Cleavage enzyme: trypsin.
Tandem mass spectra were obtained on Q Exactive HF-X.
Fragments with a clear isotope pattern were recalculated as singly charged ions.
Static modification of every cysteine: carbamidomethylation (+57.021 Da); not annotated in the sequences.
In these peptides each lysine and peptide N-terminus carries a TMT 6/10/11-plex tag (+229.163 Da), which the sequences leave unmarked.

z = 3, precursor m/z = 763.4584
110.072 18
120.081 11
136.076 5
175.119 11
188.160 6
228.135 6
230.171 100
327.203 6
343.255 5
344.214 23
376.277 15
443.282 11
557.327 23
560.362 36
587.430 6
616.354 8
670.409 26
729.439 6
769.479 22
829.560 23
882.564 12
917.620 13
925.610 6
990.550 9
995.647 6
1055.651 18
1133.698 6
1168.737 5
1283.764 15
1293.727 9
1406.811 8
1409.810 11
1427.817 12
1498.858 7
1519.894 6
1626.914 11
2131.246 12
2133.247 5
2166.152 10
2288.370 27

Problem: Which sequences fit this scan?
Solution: NVNLVLLCSEKPSK
Confidence: 99%

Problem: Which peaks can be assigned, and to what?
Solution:
230.171	intact tag
327.203	int. VNL
344.214	b1
376.277	y1
443.282	b2
557.327	b3
560.362	y3
670.409	b4
769.479	b5
882.564	b6
917.620	y4
995.647	b7
1133.698	y6
1293.727	y7
1406.811	y8
1519.894	y9
2288.370	precursor